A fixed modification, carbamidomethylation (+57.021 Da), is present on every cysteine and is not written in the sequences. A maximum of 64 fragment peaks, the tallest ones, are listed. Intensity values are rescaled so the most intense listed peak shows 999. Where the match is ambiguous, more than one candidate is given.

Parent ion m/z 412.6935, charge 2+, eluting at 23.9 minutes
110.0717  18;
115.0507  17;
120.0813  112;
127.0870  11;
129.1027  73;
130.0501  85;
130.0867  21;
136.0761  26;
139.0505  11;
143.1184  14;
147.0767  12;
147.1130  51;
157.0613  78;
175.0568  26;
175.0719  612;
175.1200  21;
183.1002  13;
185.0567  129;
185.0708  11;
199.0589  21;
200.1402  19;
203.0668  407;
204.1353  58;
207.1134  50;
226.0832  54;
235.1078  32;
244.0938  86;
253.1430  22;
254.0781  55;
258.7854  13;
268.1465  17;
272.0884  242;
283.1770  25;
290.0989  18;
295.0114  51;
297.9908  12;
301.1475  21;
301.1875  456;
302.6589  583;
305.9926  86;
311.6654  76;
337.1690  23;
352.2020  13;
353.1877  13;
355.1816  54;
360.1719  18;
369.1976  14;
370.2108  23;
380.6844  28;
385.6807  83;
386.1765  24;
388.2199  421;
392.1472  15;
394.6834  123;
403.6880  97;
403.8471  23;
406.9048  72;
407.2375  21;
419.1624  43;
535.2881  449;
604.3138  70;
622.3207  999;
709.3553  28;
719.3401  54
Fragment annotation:
147.1130  y1
204.1353  y2
301.1875  y3
388.2199  y4
535.2881  y5
268.1465  y5^2
622.3207  y6
311.6654  y6^2
709.3553  y7
355.1816  y7^2
203.0668  b2
290.0989  b3
129.1027  y1-H2O
130.0867  y1-NH3
283.1770  y3-H2O
370.2108  y4-H2O
604.3138  y6-H2O
302.6589  y6-H2O^2
185.0567  b2-H2O
272.0884  b3-H2O
175.0719  a2
403.6880  p-H2O^2
207.1134  internal-SF-CO
235.1078  internal-SF
120.0813  imm(F)
Candidates, best first: {"DSSFSPGK": "near certain"}
PTMs: none | Calculated mass: 823.3712 Da | Matched intensity: 79% | Backbone bonds with an ion: 7 of 7 | From protein: Probable G-protein coupled receptor 156 (GPR156, Q8NFN8) | Position in protein: 462-469 | Precursor neutral mass: 823.372 Da | Order not fixed by the main ion series: none

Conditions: Material from Homo sapiens was analysed. The protease here was trypsin. Fragmentation was done with HCD.